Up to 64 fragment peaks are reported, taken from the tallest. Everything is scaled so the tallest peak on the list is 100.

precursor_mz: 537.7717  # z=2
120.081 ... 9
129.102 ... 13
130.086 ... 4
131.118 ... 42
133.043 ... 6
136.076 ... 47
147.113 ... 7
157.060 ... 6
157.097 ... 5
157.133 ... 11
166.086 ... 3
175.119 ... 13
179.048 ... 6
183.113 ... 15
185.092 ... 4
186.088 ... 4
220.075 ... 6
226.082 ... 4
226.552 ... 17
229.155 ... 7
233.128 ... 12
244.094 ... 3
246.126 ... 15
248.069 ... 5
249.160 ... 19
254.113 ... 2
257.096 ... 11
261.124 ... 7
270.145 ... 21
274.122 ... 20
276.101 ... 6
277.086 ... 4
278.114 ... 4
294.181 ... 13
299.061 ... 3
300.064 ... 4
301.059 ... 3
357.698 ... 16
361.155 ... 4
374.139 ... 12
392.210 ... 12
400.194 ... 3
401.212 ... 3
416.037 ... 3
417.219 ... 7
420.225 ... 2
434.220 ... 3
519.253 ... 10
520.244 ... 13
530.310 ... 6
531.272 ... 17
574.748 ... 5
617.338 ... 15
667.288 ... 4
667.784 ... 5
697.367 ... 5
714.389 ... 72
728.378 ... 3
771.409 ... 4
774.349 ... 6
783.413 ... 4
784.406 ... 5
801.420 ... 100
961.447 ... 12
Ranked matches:
1) LC[Carbamidomethyl]SPSLNQR (confidence 99%)
Modifications: carbamidomethylation on C2; Formula: C43H75N15O15S; Precursor mass error: +0.1 ppm; Share of listed intensity explained: 45%; Cleavages seen: 7 of 8; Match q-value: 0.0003; Species: Fervidobacterium changbaicum; Neutral mass: 1073.529 Da; Termini: one end was not made by the enzyme; Order taken from the database: N7-Q8
Peaks accounted for:
imm(C(cam))	133.043
int(SP-CO)	157.097
y1	175.119
int(SP)	185.092
int(C[Carbamidomethyl]S-CO)	220.075
a2	246.126
int(C[Carbamidomethyl]S)	248.069
b2	274.122
y6 2+	357.698
b3	361.155
y7-H2O 2+	392.210
y3-NH3	400.194
y7 2+	401.212
y3	417.219
y4	530.310
y5	617.338
y6-NH3	697.367
y6	714.389
y7-H2O	783.413
y7	801.420
y8	961.447

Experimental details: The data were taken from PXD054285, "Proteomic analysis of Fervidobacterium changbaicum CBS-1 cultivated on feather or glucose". Taxon: Fervidobacterium changbaicum. Sample details: strain: CBS-1; genome: CP026721. enzyme=trypsin. Which instrument? Orbitrap Exploris 480.